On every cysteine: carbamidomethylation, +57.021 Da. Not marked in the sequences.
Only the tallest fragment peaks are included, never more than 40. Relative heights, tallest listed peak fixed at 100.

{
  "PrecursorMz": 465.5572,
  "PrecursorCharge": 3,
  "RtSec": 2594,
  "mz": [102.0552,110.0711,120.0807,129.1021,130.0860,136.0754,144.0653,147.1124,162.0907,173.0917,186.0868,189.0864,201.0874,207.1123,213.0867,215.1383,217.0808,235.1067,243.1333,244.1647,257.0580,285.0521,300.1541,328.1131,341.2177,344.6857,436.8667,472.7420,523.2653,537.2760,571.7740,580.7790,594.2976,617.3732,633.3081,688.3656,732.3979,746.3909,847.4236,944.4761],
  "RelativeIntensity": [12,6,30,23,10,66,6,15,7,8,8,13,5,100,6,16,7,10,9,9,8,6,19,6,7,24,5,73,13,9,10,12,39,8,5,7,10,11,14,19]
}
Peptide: SFDTPDDSIRNK - 99%
Precursor error: +1.7 ppm
Matched intensity: 57%
Bonds covered: 7 of 11
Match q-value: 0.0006
Protein's organism: Homo sapiens
Fragment ions:
120.0807 → imm F
129.1021 → y1-H2O
130.0860 → y1-NH3
147.1124 → y1
189.0864 → int DT-CO
207.1123 → a2
213.0867 → int PD
217.0808 → int DT
235.1067 → b2
328.1131 → int PDD
472.7420 → y8^2+
523.2653 → y9^2+
571.7740 → y10-H2O^2+
580.7790 → y10^2+
617.3732 → y5
732.3979 → y6
847.4236 → y7
944.4761 → y8

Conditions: The sample under study is from Homo sapiens. Sample details: material: brain; extract: sarkosyl-insoluble fraction; method: label-free LC-MS/MS, Q Exactive Plus. The digest was prepared with trypsin. The spectra were recorded with HCD fragmentation.